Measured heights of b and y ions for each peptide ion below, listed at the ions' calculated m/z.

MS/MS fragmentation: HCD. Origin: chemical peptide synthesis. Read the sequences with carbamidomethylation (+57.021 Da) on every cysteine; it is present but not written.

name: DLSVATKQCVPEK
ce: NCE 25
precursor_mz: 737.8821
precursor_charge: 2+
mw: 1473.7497
m_z: [147.1128,229.1183,316.1503,373.2082,415.2187,486.2558,495.2579,530.7764,580.3106,587.3035,623.8267,632.3073,680.3687,760.3658,888.4608,989.5084,1060.5455,1102.5562,1159.6140,1328.6515]
height: [1576,1215,1338,10000,471,890,826,1135,1120,756,4028,1389,2472,1114,1292,2277,4001,4800,1223,634]
annotation: ["y1","b2","b3","y3","b4","b5","y8^2+","y9^2+","y10^2+","b6","y11^2+","y5","y12^2+","y6","y7","y8","y9","b10","y10","b12"]

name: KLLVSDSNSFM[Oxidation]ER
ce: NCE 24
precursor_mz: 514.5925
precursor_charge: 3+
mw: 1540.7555
m_z: [175.1190,226.1021,227.6730,242.1863,271.1891,299.6363,304.1616,328.7025,343.1523,355.2704,372.2185,400.1738,429.2400,443.6898,451.1969,454.3388,472.7560,501.2033,541.3708,544.7193,594.2535,598.2654,656.3978,685.2974,743.4298,799.3403,857.4727,886.3723,944.5048,1088.4313,1091.5731]
height: [1235,352,209,845,116,1791,2479,271,2181,2106,495,875,366,490,10000,5107,1997,109,1130,557,133,8940,5171,8042,3518,1832,3145,475,1700,235,132]
annotation: ["y1","y3^2+","b4^2+","b2","b5^2+","y4^2+","y2","b6^2+","y5^2+","b3","b7^2+","y6^2+","b8^2+","y7^2+","y3","b4","b9^2+","y8^2+","b5","y9^2+","y10^2+","y4","b6","y5","b7","y6","b8","y7","b9","y9","b10"]

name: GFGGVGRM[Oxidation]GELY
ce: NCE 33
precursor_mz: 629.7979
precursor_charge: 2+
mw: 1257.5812
m_z: [182.0812,205.0972,262.1186,295.1652,316.1692,319.1401,418.2085,470.7315,482.7189,527.7529,539.2609,601.2872,631.3311,784.3658,835.3879,841.3873,940.4557,964.4305,997.4772,1054.4987,1077.5146]
height: [6499,3979,1810,4050,999,2642,815,182,1102,206,202,390,984,533,617,8223,1760,10000,1943,7754,2386]
annotation: ["y1","b2","b3","y2","b7^2+","b4","b5","y8^2+","b10^2+","y10^2+","b11^2+","y11^2+","b7","y6","b9","y7","y8","b10","y9","y10","b11"]

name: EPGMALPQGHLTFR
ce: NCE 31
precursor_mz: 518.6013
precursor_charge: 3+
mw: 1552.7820
m_z: [175.1190,337.1927,365.7034,423.2350,429.7327,478.2591,534.8011,536.3191,570.3196,635.8399,664.3506,673.3780,730.3995,858.4581,955.5108,1068.5948,1139.6320]
height: [185,188,158,227,364,10000,1801,387,963,129,624,338,1564,684,2252,45,48]
annotation: ["y1","y5^2+","y6^2+","y3","y7^2+","y8^2+","y9^2+","y4","y10^2+","y11^2+","y12^2+","y5","y6","y7","y8","y9","y10"]

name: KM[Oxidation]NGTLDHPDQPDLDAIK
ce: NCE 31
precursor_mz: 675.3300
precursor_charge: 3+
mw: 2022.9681
m_z: [147.1128,260.1969,331.2340,386.2160,457.2134,556.2852,559.3450,563.2533,627.2826,733.3224,771.4247,776.3607,789.8645,874.9261,882.8965,899.4833,913.4196,948.4438,1014.5102,1111.5630]
height: [10000,3581,3397,935,1102,7033,1211,3064,3646,2722,8649,3779,840,4720,3163,968,4362,3354,1358,5853]
annotation: ["y1","y2","y3","y7^2+","b8^2+","y10^2+","y5","b10^2+","b11^2+","b13^2+","y7","b7","b14^2+","y16^2+","b16^2+","y8","b8","y17^2+","y9","y10"]

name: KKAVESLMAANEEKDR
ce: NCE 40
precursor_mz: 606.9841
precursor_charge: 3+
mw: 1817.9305
m_z: [129.1022,175.1190,257.1972,290.1459,338.6667,418.2408,466.7253,532.2455,547.2834,556.3453,643.3774,676.3260,756.4614,790.3690,861.4061,932.4432,1063.4836]
height: [10000,6279,417,643,327,1042,371,556,1248,375,426,1130,1207,1907,1697,2522,1526]
annotation: ["b2^2+","y1","b2","y2","y5^2+","y3","y8^2+","y9^2+","y4","b5","b6","y5","b7","y6","y7","y8","y9"]

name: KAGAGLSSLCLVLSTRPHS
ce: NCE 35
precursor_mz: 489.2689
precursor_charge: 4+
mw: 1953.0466
m_z: [106.0499,110.0708,243.1088,340.1616,342.6748,385.2194,390.5414,399.2169,428.2361,448.7511,457.2467,496.2627,498.3035,505.2931,585.3084,597.3104,641.8505,672.3675,684.3423,785.4516,797.4265,896.4948,1009.5789]
height: [4260,6369,2808,1243,502,4031,830,2683,435,2244,406,1068,3491,1985,4417,2582,951,3220,8421,1183,10000,4993,941]
annotation: ["y1","immonium H","y2","y3","y6^2+","b5","y10^3+","y7^2+","y11^3+","y8^2+","y12^3+","y4","b6","y9^2+","y10^2+","y5","y11^2+","b8","y6","b9","y7","y8","y9"]

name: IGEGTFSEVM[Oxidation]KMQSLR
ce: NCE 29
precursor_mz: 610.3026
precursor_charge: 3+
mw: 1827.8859
m_z: [171.1128,175.1190,288.2030,300.1554,375.2350,455.2359,503.2936,504.7701,569.2914,605.2930,612.8074,634.3341,686.3416,736.8654,762.4291,765.3762,829.8975,858.4082,909.4645,920.4360,1008.5329,1224.6075]
height: [2352,1092,187,662,593,215,681,334,707,262,1708,776,1945,1255,677,4146,2507,10000,767,359,451,417]
annotation: ["b2","y1","y2","b3","y3","y7^2+","y4","y8^2+","y9^2+","b6","y10^2+","y5","y11^2+","y12^2+","y6","y13^2+","y14^2+","y15^2+","y7","b9","y8","y10"]

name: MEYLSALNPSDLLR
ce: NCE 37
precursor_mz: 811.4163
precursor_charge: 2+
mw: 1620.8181
m_z: [175.1190,261.0904,288.2030,401.2871,424.1537,516.3140,537.2377,543.3011,603.3461,624.2698,695.3069,700.3988,808.3909,814.4418,927.5258,998.5629,1085.5950,1198.6790,1361.7423,1490.7849]
height: [2034,10000,412,3420,3667,398,179,72,323,87,140,5977,47,4009,3594,2947,7217,1918,913,83]
annotation: ["y1","b2","y2","y3","b3","y4","b4","y10^2+","y5","b5","b6","y6","b7","y7","y8","y9","y10","y11","y12","y13"]

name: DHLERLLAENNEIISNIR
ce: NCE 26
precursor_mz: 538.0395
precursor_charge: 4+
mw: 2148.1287
m_z: [175.1190,245.1426,253.0931,288.2030,301.6847,358.2267,366.1772,382.7061,402.2459,435.8897,439.2481,474.7667,478.9039,489.2780,539.2880,583.3040,596.3094,602.3621,651.3209,653.3309,715.4461,717.8522,764.4050,774.3943,844.4887,877.4890,948.5261,1077.5687]
height: [167,163,408,131,1111,264,137,91,619,352,439,963,966,4775,929,85,2512,10000,81,4785,2527,9634,116,1161,158,426,303,184]
annotation: ["y1","y4^2+","b2","y2","y5^2+","y6^2+","b3","b6^2+","y3","b11^3+","b7^2+","b8^2+","b12^3+","y4","b9^2+","b15^3+","b10^2+","y5","b5","b11^2+","y6","b12^2+","b6","b13^2+","y7","b7","b8","b9"]

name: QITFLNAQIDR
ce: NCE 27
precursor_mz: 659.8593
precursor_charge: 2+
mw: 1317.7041
m_z: [175.1190,242.1499,290.1459,343.1976,403.2299,415.2299,488.7642,490.2660,531.2885,539.2880,602.3256,716.3686,788.4301,829.4526,976.5211,1029.5728,1077.5687,1190.6528]
height: [1157,2859,1005,887,998,191,461,315,1691,587,2732,7856,122,5386,2932,60,10000,292]
annotation: ["y1","b2","y2","b3","y3","y7^2+","y8^2+","b4","y4","y9^2+","y5","y6","b7","y7","y8","b9","y9","y10"]

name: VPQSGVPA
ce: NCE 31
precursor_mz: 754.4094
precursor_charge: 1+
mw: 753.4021
m_z: [187.1077,197.1284,325.1870,343.1976,412.2191,469.2405,568.3090,655.3409]
height: [1469,988,1094,758,753,10000,7505,745]
annotation: ["y2","b2","b3","y4","b4","b5","b6","y7"]